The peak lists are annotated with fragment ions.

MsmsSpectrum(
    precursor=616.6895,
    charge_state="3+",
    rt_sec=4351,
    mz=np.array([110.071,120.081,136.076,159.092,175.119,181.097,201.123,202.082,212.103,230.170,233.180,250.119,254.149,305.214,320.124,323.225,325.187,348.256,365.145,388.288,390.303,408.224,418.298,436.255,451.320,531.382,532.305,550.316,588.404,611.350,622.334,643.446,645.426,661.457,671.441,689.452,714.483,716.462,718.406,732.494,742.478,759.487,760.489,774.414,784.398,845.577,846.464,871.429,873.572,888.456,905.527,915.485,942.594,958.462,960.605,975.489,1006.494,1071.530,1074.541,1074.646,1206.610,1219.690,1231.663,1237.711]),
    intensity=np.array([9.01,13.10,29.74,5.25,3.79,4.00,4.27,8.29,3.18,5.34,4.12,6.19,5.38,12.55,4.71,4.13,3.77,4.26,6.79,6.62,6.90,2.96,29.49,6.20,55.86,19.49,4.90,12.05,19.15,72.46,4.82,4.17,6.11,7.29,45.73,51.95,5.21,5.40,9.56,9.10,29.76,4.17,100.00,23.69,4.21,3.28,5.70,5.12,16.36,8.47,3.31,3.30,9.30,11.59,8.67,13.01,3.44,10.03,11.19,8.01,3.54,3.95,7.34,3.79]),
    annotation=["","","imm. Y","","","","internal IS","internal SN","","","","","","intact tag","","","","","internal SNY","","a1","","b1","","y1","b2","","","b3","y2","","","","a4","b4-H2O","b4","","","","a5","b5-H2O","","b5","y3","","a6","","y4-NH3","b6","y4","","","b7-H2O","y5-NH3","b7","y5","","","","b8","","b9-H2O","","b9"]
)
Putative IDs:
1. [TMTpro]-ILGTAISNYC[Carbamidomethyl]K[TMTpro] 99%
Mods: a TMTpro tag on the N-terminus, carbamidomethylation on C10 and a TMTpro tag on K11 | Monoisotopic mass: 1847.0472 Da | Precursor error: -0.3 ppm | Share of listed intensity explained: 76% | Cleavages seen: 10 of 10 | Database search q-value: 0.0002

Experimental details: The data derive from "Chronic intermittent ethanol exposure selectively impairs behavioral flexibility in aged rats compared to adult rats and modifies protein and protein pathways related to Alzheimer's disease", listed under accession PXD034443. Origin (species): Rattus norvegicus. The sample: material: hippocampus; time: aged (70 weeks old at start); tmt mix: ethanol gavage and water gavage rats; fraction: 21. Proteolysis: trypsin. The spectra were recorded on Q Exactive HF.